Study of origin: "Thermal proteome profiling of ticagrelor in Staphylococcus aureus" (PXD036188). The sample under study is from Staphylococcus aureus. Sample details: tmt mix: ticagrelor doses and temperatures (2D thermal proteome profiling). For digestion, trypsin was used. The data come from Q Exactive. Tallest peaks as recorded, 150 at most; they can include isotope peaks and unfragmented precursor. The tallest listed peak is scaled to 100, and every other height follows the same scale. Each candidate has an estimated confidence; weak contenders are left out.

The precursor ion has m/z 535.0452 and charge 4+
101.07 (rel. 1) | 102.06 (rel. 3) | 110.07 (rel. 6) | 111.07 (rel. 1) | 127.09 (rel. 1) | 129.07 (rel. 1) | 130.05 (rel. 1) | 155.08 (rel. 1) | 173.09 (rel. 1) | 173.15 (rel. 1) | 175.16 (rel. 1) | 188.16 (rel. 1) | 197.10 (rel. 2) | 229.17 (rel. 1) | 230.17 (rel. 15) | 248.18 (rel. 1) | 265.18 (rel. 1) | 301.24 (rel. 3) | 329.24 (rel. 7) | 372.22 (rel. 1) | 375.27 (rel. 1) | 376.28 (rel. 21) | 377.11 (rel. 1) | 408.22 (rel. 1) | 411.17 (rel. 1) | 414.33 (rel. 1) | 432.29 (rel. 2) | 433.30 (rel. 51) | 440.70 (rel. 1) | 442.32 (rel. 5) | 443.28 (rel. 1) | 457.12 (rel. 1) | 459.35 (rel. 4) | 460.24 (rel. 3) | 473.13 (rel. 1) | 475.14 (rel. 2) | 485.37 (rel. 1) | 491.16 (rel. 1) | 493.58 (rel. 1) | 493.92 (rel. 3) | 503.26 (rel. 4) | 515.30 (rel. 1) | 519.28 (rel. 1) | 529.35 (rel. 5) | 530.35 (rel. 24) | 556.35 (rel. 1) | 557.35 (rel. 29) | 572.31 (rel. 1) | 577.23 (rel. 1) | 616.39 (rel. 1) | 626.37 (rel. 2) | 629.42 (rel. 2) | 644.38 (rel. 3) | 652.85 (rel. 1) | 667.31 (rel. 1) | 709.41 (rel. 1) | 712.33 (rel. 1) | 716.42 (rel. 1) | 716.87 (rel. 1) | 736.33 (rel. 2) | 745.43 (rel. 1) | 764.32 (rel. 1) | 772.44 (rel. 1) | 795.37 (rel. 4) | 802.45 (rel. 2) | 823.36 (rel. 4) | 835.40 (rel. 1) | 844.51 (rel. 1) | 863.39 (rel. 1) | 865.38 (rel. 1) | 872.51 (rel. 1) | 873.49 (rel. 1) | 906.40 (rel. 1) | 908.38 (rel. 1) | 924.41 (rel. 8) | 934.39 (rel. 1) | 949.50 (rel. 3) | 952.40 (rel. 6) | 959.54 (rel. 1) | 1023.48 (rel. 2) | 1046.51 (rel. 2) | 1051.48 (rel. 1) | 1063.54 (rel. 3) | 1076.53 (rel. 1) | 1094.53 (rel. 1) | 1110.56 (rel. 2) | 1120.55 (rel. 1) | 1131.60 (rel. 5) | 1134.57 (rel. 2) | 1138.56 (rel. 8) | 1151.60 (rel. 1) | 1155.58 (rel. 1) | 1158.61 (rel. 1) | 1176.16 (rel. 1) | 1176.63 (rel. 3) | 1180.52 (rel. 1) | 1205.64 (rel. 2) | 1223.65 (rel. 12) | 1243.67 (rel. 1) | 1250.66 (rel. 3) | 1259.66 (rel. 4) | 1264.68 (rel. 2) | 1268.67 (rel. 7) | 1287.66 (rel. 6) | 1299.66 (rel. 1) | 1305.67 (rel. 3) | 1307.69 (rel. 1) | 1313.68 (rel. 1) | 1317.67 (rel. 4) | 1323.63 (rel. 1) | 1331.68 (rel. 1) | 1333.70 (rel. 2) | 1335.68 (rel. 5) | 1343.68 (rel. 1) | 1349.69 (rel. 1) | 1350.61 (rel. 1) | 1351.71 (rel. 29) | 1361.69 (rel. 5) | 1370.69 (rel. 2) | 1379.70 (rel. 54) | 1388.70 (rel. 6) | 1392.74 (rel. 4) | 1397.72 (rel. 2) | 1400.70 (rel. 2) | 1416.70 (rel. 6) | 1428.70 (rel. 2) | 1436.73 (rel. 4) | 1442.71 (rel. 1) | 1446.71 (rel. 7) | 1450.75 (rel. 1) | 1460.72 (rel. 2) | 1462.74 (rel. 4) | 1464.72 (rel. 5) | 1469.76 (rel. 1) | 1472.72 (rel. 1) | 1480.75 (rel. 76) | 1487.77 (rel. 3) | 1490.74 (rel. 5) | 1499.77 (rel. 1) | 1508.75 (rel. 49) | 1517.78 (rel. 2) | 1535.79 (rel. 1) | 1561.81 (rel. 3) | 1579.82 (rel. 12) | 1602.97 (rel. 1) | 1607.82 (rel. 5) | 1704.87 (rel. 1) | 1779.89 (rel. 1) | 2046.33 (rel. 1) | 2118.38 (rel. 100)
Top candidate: none found